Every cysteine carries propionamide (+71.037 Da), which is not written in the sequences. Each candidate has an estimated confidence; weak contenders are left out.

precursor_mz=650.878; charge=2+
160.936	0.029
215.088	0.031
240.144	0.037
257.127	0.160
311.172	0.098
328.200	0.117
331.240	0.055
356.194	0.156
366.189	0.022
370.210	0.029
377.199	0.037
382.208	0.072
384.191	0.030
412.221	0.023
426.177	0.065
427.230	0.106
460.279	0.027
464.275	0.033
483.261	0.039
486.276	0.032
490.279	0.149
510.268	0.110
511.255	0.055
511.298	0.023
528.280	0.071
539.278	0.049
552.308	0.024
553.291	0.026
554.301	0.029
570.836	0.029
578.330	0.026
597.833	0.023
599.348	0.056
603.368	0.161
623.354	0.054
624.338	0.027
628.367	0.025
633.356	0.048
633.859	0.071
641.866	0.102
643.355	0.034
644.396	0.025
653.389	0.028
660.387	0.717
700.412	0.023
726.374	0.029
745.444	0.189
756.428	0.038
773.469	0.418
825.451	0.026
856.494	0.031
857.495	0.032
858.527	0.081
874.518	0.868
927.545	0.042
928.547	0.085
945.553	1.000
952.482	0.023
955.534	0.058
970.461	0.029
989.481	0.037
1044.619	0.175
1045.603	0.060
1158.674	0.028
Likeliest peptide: QQWITALELAK
Certainty: 0.90
Also possible: nothing close
PTMs: none
Molecular formula: C60H97N15O17
Monoisotopic mass: 1299.7187 Da
Source protein: Oxysterol-binding protein 2 (OSBP2, Q969R2)
Residues: 263-273
Peak identities:
ion	m/z
b2	257.127
y3	331.240
b3-NH3	426.177
y4	460.279
y10-NH3 2+	578.330
parent-H2O 2+	641.866
y6	644.396
y7	745.444
y8	858.527
b8-H2O	952.482
y9	1044.619

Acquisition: Source organism: Homo sapiens. Conditions of this sample: material: cerebral cortex; clinical group: chronic traumatic encephalopathy; extract: sarkosyl-insoluble fraction. The protease here was trypsin. Note that the instrument was timsTOF Pro.